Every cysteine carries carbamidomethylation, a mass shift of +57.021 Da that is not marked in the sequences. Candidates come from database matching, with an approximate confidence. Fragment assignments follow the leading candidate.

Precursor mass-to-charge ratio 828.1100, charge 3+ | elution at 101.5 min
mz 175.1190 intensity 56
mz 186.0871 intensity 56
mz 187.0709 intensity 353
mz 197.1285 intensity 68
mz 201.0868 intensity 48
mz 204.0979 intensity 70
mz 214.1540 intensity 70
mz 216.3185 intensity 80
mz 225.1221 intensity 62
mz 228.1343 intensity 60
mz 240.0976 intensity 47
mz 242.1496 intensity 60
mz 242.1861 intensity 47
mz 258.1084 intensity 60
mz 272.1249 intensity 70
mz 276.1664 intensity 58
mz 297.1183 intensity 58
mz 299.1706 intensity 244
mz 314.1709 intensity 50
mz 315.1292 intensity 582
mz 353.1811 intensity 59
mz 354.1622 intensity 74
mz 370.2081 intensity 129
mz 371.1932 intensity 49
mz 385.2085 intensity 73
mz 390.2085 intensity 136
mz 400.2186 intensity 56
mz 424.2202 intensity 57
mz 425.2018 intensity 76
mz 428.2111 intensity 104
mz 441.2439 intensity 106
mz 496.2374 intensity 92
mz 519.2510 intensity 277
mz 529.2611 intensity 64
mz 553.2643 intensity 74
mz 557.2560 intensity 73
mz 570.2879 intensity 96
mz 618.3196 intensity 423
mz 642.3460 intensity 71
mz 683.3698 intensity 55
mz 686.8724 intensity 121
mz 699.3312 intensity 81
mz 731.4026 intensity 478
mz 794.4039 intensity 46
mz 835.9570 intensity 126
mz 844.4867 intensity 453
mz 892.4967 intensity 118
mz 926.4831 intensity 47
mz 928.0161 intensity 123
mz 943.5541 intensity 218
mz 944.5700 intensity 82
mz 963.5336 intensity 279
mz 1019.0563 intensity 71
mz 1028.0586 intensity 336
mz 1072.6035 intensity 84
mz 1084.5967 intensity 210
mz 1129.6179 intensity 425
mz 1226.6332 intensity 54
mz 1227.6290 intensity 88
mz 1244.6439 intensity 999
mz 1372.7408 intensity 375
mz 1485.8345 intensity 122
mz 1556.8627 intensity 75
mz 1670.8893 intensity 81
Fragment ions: 1244.6439 -> y11, 315.1292 -> b3, 731.4026 -> y6, 844.4867 -> y7, 1129.6179 -> y10, 618.3196 -> y5, 1372.7408 -> y12, 187.0709 -> b2, 1028.0586 -> y19++, 963.5336 -> y18++, 519.2510 -> y4, 299.1706 -> internal-AIN, 943.5541 -> y8, 1084.5967 -> y20++, 390.2085 -> y3, 370.2081 -> internal-AAIN, 835.9570 -> y15++, 928.0161 -> y17++, 1485.8345 -> y13, 686.8724 -> y12++, 892.4967 -> y16++, 428.2111 -> b4, 1227.6290 -> y11-NH3, 1072.6035 -> y9, 699.3312 -> b7, 1670.8893 -> y15, 1556.8627 -> y14, 385.2085 -> internal-LEAA, 557.2560 -> b5, 1019.0563 -> y19-H2O++, 214.1540 -> internal-QL-CO, 272.1249 -> internal-EAA, 529.2611 -> a5, 242.1496 -> internal-QL, 228.1343 -> internal-IN, 258.1084 -> internal-EQ, 353.1811 -> internal-EQL-H2O, 276.1664 -> y2, 297.1183 -> b3-H2O, 186.0871 -> internal-NA, 175.1190 -> y1, 400.2186 -> a4, 1226.6332 -> y11-H2O, 314.1709 -> internal-LEA, 371.1932 -> internal-EQL, 201.0868 -> internal-EA, 240.0976 -> internal-EQ-H2O, 242.1861 -> internal-LK, 794.4039 -> b8-H2O
Peptide call: GEQLEAAINALKN(deam)GEVLLVENTR
Probability: 99%
Formula: C106H180N30O38 | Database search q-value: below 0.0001 | From protein: Phosphoglycerate kinase (pgk, Q8DVV2) | Protein positions: 97-119 | Precursor neutral mass: 2481.308 Da

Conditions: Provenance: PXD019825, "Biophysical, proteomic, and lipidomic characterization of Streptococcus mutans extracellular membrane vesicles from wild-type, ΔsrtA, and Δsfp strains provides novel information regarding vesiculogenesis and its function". The sample was obtained from Streptococcus mutans serotype C. Experimental condition: material: cytoplasmic membrane; medium: Terleckyj defined medium; genotype: sfp deletion. Peptides were produced with trypsin as the protease. The instrument used was Q Exactive HF.